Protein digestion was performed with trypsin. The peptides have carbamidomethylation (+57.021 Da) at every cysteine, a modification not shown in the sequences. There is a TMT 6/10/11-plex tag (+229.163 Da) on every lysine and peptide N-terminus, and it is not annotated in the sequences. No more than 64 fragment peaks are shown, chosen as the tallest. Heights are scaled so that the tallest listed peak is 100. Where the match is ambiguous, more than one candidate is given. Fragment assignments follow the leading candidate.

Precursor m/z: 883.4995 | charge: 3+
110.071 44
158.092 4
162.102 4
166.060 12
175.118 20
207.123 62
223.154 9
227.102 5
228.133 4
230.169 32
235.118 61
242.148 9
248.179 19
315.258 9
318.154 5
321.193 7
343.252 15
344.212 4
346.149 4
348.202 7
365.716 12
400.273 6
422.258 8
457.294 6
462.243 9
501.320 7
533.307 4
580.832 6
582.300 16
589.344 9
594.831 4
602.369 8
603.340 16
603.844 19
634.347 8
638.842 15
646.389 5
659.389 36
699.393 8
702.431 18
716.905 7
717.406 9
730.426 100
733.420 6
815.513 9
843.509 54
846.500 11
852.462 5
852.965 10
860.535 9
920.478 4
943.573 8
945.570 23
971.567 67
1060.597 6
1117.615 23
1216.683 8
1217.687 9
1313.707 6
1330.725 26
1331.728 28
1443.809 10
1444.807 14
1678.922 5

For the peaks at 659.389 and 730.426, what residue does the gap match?
Delta = 71.037; match: alanine (A) (residue mass 71.037).

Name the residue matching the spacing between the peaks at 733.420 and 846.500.
The two peaks differ by 113.080; this matches leucine or isoleucine (L/I), residue mass 113.084.

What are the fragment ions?
- H immonium, 110.071
- y1-NH3, 158.092
- y1, 175.118
- int(PH-CO), 207.123
- int(IN), 228.133
- tag ion, 230.169
- int(PH), 235.118
- int(IQ), 242.148
- a1, 315.258
- b1, 343.252
- int(PHI), 348.202
- b2, 400.273
- int(PHIN), 462.243
- b3, 501.320
- b10-NH3 2+, 594.831
- b4, 602.369
- b10 2+, 603.340
- b10 2+ M+1, 603.844
- y6, 634.347
- b5, 659.389
- a6, 702.431
- b12 2+, 716.905
- b12 2+ M+1, 717.406
- b6, 730.426
- y7, 733.420
- a7, 815.513
- b7, 843.509
- y8, 846.500
- b15 2+, 852.462
- b15 2+ M+1, 852.965
- a8, 943.573
- y9, 945.570
- b8, 971.567
- y10, 1060.597
- y11, 1117.615
- y12, 1216.683
- y12 M+1, 1217.687
- y13-NH3, 1313.707
- y13, 1330.725
- y13 M+1, 1331.728
- y14, 1443.809
- y14 M+1, 1444.807

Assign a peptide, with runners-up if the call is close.
IGTTGAIQPHINVGDVLVTTASVR
ID confidence: 99%

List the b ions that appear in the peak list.
b1, b2, b3, b4, b5, b6, b7, b8, b10, b12 and b15.